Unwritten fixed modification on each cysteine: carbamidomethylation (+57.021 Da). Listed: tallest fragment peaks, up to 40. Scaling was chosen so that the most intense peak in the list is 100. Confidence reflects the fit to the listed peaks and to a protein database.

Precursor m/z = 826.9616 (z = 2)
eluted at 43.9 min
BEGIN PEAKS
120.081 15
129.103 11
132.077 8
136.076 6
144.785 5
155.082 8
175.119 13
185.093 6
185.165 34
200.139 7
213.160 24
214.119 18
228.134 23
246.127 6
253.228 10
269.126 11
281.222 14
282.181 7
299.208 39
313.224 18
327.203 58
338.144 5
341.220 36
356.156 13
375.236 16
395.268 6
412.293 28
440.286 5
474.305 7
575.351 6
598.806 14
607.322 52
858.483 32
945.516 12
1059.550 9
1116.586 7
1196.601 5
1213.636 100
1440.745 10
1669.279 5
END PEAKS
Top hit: IVGGLPGNSPWTVSLR
Chance of being right: 99%
Elemental formula: C75H121N21O21
Error: +2.5 ppm
Matched intensity: 78%
Cleavages seen: 11 of 15
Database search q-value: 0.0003
Organism: Salmo salar
Measured neutral mass: 1651.909 Da
Order not fixed by the main ion series: I1-V2, P10-W11, S14-L15
What each peak is:
ion	m/z
y1	175.119
y3	375.236
y4	474.305
y5	575.351
y7	858.483
y8	945.516
y9	1059.550
y10	1116.586
y11	1213.636
y11^2	607.322
y14	1440.745
b2	213.160
b4	327.203
b5	440.286
y11-NH3	1196.601
y11-NH3^2	598.806
a2	185.165
a4	299.208
a5	412.293
int(PG)	155.082
int(SP)	185.093
int(VGG)	214.119
int(GGL)	228.134
int(PGN)	269.126
int(PGNS)	356.156

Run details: The biological material was derived from Salmo salar. Experimental condition: material: blood serum. The enzyme used for digestion was trypsin. Note that the data were acquired on Q Exactive with HCD fragmentation.